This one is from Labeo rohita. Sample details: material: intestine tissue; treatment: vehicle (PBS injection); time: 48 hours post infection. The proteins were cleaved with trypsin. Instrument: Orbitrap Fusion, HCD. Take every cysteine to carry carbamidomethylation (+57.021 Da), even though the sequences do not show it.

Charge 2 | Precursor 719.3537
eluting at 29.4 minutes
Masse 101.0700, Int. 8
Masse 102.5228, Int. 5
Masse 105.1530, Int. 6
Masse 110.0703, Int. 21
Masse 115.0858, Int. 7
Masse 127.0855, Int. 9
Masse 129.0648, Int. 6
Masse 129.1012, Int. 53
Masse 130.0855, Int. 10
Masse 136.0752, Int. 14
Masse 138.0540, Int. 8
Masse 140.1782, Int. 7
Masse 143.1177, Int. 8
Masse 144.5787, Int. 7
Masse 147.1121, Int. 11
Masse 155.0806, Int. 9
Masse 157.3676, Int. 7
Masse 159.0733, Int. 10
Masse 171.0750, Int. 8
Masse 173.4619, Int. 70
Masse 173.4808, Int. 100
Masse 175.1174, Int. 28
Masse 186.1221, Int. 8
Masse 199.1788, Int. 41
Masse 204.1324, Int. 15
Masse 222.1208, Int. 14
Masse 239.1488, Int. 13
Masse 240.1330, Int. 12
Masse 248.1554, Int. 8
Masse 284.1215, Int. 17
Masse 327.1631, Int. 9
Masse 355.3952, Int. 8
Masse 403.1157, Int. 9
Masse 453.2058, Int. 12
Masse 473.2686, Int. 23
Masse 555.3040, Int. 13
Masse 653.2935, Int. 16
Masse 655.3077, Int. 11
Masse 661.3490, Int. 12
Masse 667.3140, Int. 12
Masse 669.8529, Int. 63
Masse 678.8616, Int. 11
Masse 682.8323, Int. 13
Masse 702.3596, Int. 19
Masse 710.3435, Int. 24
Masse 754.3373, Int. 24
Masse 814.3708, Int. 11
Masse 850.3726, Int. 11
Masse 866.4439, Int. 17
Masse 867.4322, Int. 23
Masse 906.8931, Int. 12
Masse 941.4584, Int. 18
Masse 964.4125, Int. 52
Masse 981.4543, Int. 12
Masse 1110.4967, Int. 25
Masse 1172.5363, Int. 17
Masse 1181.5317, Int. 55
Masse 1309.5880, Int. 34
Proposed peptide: KQAENLTAEYDR - almost certain
Theoretical neutral mass: 1436.6896 Da
Bond coverage: 8 of 11
Taxon: Labeo rohita
Observed mass: 1436.693 Da
Ions assigned: {"y10+": 1181.5317, "y11+": 1309.5880, "y1+": 175.1174, "y9+": 1110.4967, "parent-H2O++": 710.3435, "y6+": 754.3373, "y5+": 653.2935, "immonium Y": 136.0752, "b2-H2O+": 239.1488, "b2-NH3+": 240.1330, "y3+": 453.2058, "y8+": 981.4543, "y11++": 655.3077, "immonium Q": 101.0700}